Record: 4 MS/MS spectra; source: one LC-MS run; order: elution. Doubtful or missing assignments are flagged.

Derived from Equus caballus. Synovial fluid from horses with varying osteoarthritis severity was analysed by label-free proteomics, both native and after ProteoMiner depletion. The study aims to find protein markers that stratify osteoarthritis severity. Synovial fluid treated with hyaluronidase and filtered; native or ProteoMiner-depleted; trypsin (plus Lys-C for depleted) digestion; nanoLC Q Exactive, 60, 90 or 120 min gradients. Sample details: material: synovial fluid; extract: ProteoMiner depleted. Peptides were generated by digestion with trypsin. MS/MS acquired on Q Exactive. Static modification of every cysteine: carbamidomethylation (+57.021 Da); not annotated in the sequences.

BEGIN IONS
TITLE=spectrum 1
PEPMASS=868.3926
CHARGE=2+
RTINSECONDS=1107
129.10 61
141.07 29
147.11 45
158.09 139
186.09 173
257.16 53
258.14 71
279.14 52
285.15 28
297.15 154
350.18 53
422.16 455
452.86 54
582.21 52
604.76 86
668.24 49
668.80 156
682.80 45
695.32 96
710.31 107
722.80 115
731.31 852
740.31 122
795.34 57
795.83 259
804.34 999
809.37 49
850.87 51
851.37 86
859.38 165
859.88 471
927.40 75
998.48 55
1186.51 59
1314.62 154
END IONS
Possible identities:
  NAVDNCPRVPNSDQK, carrying a sodium ion in place of a proton (+21.982 Da) at an undetermined site	90%
Precursor neutral mass: 1734.771 Da
Interpreted peaks: y1-H2O 129.10, y1 147.11, a2 158.09, b2 186.09, a3 257.16, y2-NH3 258.14, b3 285.15, y11^2 668.80, y6 710.31, b13-NH3^2 722.80, b13^2 731.31, b14^2 795.34, y7 809.37, precursor-H2O^2 859.38, precursor-NH3^2 859.88, b8 927.40

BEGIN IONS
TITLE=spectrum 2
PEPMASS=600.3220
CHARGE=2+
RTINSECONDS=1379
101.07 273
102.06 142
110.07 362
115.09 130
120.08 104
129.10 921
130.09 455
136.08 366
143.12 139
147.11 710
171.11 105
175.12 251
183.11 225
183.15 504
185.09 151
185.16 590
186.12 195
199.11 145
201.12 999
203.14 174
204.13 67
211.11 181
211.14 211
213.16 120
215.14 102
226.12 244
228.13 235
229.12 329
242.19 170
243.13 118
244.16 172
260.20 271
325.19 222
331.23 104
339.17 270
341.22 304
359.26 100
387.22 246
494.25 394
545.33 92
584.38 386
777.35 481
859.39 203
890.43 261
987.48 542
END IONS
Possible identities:
  LVPLAEDVHGK with a sodium ion in place of a proton (+21.982 Da); the site is not settled	90%
Precursor neutral mass: 1198.629 Da
Interpreted peaks: immonium H 110.07, y1-H2O 129.10, y1-NH3 130.09, y1 147.11, a2 185.16, y2-H2O 186.12, y2 204.13, b2 213.16, y9^2 494.25, y7 777.35, y8 890.43, y9 987.48

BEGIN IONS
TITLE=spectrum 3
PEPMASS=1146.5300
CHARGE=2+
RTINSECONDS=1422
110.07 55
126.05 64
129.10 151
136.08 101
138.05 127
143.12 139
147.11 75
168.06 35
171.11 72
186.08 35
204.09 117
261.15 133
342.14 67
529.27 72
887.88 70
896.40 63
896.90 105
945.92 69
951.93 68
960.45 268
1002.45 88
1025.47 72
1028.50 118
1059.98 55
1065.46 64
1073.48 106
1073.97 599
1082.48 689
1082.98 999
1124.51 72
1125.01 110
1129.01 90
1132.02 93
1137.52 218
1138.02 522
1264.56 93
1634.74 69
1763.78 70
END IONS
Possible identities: not identified
Precursor neutral mass: 2291.045 Da

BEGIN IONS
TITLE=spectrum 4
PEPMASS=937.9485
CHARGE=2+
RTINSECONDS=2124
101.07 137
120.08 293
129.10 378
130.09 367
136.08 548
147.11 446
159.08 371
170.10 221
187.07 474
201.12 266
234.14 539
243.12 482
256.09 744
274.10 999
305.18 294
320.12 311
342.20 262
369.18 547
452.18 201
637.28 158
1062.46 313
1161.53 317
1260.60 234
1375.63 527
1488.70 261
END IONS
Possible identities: unassigned
Precursor neutral mass: 1873.882 Da